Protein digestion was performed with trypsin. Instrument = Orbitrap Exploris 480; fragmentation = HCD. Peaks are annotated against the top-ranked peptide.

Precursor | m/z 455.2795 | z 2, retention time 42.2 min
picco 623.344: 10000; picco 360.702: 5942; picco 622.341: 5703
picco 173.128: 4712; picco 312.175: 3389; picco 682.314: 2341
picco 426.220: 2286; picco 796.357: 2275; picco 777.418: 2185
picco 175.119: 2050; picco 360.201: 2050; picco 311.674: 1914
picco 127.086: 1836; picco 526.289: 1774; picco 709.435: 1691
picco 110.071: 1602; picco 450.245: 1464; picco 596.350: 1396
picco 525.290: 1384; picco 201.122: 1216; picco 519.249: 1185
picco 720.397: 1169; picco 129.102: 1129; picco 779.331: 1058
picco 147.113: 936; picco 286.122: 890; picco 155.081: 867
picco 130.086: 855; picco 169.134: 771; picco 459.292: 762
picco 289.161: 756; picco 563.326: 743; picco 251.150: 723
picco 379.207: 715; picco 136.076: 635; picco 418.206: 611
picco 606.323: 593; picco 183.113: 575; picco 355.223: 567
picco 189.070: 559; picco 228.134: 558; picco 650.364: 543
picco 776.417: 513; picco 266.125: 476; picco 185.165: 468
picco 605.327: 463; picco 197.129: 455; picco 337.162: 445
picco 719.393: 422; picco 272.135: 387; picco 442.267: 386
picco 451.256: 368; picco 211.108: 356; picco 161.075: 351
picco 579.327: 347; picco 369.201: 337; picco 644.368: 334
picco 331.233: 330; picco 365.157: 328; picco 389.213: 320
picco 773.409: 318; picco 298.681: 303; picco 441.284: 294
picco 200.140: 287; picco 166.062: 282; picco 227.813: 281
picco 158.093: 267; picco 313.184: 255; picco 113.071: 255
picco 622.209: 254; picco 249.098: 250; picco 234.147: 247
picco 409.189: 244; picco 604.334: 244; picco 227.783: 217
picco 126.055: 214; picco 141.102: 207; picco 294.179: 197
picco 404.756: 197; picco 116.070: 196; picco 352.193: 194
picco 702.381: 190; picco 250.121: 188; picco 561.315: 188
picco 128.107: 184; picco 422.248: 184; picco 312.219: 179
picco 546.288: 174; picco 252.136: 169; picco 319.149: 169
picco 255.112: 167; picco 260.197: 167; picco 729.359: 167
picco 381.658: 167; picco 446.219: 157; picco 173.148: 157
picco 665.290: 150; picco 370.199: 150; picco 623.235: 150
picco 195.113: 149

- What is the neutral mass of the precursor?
  908.544 Da, calculated as (m/z − 1.00728) × 2.

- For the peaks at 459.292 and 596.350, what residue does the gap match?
  The gap equals 137.058 and corresponds to histidine (H), which has a residue mass of 137.059.

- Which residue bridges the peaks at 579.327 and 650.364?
  With a residue mass of 71.037, alanine (A) matches the gap of 71.037.

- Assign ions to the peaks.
  147.113 y1 +K
260.197 y2 +I
331.233 y3 +A
459.292 y4 +Q
596.350 y5 +H
298.681 y5 2+
709.435 y6 +I
355.223 y6 2+
404.756 y7 2+ +V
201.122 b2 +TV
579.327 b5 +IHQ
650.364 b6 +A
129.102 y1-H2O
130.086 y1-NH3
441.284 y4-H2O
442.267 y4-NH3
183.113 b2-H2O
561.315 b5-H2O
173.128 a2
110.071 imm H

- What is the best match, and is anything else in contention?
  TVIHQAIK, high
Likely interfering peptide: MGPPVGGHR, charge 2, m/z 454.23; its peaks: y1 175.119, b2 189.070, b3 286.122, y2 312.175, y3 369.201, y4 426.220, y5 525.290, y6 622.341, y7 719.393, y8 776.417